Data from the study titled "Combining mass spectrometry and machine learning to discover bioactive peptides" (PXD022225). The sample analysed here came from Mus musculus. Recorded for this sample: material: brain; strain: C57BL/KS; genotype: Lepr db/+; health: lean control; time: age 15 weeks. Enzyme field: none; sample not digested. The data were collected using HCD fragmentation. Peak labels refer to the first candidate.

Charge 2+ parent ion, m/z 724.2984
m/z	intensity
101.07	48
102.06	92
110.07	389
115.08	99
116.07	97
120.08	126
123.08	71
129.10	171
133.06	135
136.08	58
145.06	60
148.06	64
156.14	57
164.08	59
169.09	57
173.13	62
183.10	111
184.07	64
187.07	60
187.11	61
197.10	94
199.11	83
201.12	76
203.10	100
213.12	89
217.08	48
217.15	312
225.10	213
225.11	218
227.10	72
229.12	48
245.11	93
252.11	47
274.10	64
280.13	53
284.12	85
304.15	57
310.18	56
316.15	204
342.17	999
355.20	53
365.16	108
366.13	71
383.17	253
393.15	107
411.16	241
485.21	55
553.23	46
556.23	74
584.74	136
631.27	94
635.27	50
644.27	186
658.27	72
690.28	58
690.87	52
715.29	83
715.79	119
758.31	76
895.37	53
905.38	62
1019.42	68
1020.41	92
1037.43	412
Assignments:
m/z 133.06: y1 +N
m/z 280.13: y2 +F
m/z 553.23: y5 +TDG
m/z 690.28: y6 +H
m/z 1037.43: y9 +PSY
m/z 631.27: y11++ +SH
m/z 187.07: b2 +AD
m/z 274.10: b3 +S
m/z 411.16: b4 +H
m/z 758.31: b7 +PSY
m/z 895.37: b8 +H
m/z 556.23: b10++ +TD
m/z 584.74: b11++ +G
m/z 658.27: b12++ +F
m/z 1019.42: y9-H2O
m/z 1020.41: y9-NH3
m/z 393.15: b4-H2O
m/z 383.17: a4
m/z 715.29: parent-H2O++
m/z 715.79: parent-NH3++
m/z 485.21: internal HPSY
m/z 110.07: immonium H
m/z 120.08: immonium F
m/z 136.08: immonium Y
Ranking:
1. ADSHPSYHTDGFN 0.99
Mods: none; Formula: C62H82N18O23; Error: +1.5 ppm; Share of listed intensity explained: 39%; Protein match: DnaJ homolog subfamily C member 5 (Dnajc5, P60904); Protein positions: 186-198; Neutral mass: 1446.582 Da